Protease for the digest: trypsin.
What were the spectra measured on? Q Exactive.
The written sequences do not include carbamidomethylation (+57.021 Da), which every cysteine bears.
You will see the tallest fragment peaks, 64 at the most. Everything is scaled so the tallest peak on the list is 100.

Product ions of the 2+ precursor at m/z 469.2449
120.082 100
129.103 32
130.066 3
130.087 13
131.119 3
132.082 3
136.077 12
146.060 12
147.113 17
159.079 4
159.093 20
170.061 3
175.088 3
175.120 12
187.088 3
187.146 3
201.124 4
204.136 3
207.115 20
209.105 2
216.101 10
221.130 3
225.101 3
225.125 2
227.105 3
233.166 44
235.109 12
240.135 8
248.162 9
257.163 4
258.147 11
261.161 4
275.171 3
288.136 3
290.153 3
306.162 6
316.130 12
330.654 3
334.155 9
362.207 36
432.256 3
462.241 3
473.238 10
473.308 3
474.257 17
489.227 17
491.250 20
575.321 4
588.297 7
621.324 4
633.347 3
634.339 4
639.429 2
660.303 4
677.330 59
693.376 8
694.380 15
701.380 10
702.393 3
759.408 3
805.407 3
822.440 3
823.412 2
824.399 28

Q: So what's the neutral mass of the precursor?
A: 936.475 Da = 2 × (m/z − 1.00728).

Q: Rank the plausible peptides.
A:
1. IFWESQK (confidence 99%)

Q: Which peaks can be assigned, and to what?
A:
- 120.08: immonium F
- 129.10: y1-H2O+
- 130.09: y1-NH3+
- 147.11: y1+
- 159.09: immonium W
- 216.10: internal SQ
- 233.17: a2+
- 257.16: y2-H2O+
- 258.15: y2-NH3+
- 261.16: b2+
- 275.17: y2+
- 288.14: internal WE-CO
- 306.16: internal FW-CO
- 316.13: internal WE
- 330.65: y5-NH3++
- 334.16: internal FW
- 362.21: y3+
- 473.24: y4-H2O+
- 491.25: y4+
- 660.30: y5-NH3+
- 677.33: y5+
- 824.40: y6+

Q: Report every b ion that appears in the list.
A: b2.

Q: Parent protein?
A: Insulin-degrading enzyme-like 1, peroxisomal (PXM16, O22941), residues 439 to 445 (shared; other genes: 1).

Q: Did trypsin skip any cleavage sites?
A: No, none.

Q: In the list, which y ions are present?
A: y1, y2, y3, y4, y5 and y6.